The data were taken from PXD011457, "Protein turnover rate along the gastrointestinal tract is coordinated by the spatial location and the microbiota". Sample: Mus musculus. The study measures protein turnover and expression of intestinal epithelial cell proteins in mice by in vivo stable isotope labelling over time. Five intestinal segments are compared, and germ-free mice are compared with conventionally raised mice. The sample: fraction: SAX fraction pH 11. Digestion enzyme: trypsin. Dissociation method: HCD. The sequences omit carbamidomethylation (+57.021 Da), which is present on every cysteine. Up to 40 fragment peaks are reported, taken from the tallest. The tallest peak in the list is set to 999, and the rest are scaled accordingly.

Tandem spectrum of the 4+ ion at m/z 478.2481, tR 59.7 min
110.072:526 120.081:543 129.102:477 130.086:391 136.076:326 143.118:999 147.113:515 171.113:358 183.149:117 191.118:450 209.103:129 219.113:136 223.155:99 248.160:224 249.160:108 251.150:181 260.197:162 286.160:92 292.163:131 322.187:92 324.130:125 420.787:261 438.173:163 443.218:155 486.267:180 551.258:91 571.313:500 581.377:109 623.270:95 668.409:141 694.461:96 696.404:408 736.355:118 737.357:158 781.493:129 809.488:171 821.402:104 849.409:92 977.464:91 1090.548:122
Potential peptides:
  VAVNDAHLLQYN(deam)HRMK	90%
Modifications: deamidation on N12
Molecular formula: C83H132N26O24S
Theoretical neutral mass: 1908.9629 Da
Intensity explained: 56%
Backbone bonds with an ion: 6 of 15
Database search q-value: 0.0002
Organism: Mus musculus
Precursor neutral mass: 1908.963 Da
Order taken from the database: V1-A2, V3-L8, Y11-N12, H13-M15
Peak annotations:
m/z 147.113: y_1
m/z 571.313: y_4
m/z 286.160: y_4^2
m/z 849.409: y_6
m/z 977.464: y_7
m/z 1090.548: y_8
m/z 171.113: b_2
m/z 129.102: y_1-18
m/z 130.086: y_1-17
m/z 143.118: a_2
m/z 209.103: internal AH
m/z 223.155: internal HL-28
m/z 251.150: internal HL
m/z 322.187: internal AHL
m/z 324.130: internal DAH
m/z 438.173: internal NDAH
m/z 110.072: H immonium
m/z 136.076: Y immonium